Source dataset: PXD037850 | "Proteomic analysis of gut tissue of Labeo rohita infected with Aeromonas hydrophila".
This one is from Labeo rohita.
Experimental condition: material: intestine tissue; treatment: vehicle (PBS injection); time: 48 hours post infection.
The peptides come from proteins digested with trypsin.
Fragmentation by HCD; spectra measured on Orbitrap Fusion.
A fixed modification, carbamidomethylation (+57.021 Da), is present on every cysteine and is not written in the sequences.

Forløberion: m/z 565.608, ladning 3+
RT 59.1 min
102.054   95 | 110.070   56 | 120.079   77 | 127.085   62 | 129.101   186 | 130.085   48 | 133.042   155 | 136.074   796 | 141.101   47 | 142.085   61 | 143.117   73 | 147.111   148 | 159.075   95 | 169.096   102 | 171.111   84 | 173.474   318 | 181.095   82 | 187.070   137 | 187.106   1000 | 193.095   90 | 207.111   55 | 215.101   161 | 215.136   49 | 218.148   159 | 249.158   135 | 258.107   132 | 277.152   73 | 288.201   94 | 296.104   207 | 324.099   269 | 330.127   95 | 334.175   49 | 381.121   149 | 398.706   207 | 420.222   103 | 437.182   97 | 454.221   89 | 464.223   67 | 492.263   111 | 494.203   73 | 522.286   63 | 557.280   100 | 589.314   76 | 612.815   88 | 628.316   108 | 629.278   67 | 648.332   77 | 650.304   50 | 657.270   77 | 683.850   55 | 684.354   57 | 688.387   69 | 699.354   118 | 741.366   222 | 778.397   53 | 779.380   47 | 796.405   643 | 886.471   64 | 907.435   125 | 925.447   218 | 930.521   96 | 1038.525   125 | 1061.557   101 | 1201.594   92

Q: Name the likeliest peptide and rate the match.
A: LGYCYIEPAAHSWK (prob. 0.99)

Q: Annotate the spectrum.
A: y1 147.111 | y3 420.222 | y4 557.280 | y5 628.316 | y6 699.354 | y7 796.405 | y7 2+ 398.706 | y8 925.447 | y9 1038.525 | y10 1201.594 | b2 171.111 | b3 334.175 | b4 494.203 | b5 657.270 | y1-H2O 129.101 | y1-NH3 130.085 | y7-H2O 778.397 | y7-NH3 779.380 | y8-H2O 907.435 | y8-H2O 2+ 454.221 | a2 143.117 | int(GYC) 381.121 | int(CYI) 437.182 | int(PAAHS) 464.223 | int(PAAHSW) 650.304 | imm(E) 102.054 | imm(H) 110.070 | imm(C(cam)) 133.042 | imm(Y) 136.074
Probably co-isolated: DVDAAYMNKVELEAK/3 at m/z 565.94, with b2 215.101 | y2 218.148 | b3 330.127 | y5 589.314 | y6 688.387 | y8 930.521 | y9 1061.557